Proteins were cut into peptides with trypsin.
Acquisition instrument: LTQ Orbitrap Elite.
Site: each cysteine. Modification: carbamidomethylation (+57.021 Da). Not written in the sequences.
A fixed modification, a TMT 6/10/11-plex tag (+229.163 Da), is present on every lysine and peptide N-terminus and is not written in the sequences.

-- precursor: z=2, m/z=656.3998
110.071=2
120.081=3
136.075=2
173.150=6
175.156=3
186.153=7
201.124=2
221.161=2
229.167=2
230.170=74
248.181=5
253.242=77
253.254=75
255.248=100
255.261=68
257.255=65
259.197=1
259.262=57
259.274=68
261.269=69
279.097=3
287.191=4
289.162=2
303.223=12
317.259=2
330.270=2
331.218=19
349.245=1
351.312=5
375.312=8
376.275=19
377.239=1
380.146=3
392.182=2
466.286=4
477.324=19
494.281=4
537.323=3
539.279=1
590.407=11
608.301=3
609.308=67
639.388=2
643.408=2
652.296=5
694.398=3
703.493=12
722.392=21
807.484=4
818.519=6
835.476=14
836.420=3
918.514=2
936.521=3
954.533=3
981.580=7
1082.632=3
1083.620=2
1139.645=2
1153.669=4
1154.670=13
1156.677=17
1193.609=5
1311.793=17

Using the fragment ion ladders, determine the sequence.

Given a precursor m/z of 656.3998 and a charge of 2+, the neutral mass equals 1310.785 Da.

y series from the C-terminal end, starting value H2O + H+ (19.018):
y1 376.275: +357.257 = K(+229.16)
y2 477.324: +101.049 = T
y3 590.407: +113.083 = L/I
y4 703.493: +113.086 = L/I
y5 818.519: +115.026 = D
y6 981.580: +163.061 = Y
Last y ion to whole peptide (MH+): 330.21 = T with the terminal +229.16

b ladder as read from the N-terminus, with a proton (1.007) as the base:
b1 331.218: +330.211 = T with the terminal +229.16
b2 494.281: +163.063 = Y
b3 609.308: +115.027 = D
b4 722.392: +113.084 = L/I
b5 835.476: +113.084 = L/I
b6 936.521: +101.045 = T
End of the b ladder to MH+ - H2O: 357.26 = K(+229.16)

TYDLLTK, calculated mass 1310.785 Da, is the peptide that was matched. The mass differences alone cannot distinguish L from I.

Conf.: 99%
Interpreted peaks: 136.075 -> Imm-Y, 230.170 -> cleaved tag, 303.223 -> a1, 331.218 -> b1, 376.275 -> y1, 392.182 -> int(YDL), 466.286 -> a2, 477.324 -> y2, 494.281 -> b2, 590.407 -> y3, 609.308 -> b3, 694.398 -> a4, 703.493 -> y4, 722.392 -> b4, 807.484 -> a5, 818.519 -> y5, 835.476 -> b5, 918.514 -> b6-H2O, 936.521 -> b6, 981.580 -> y6, 1311.793 -> precursor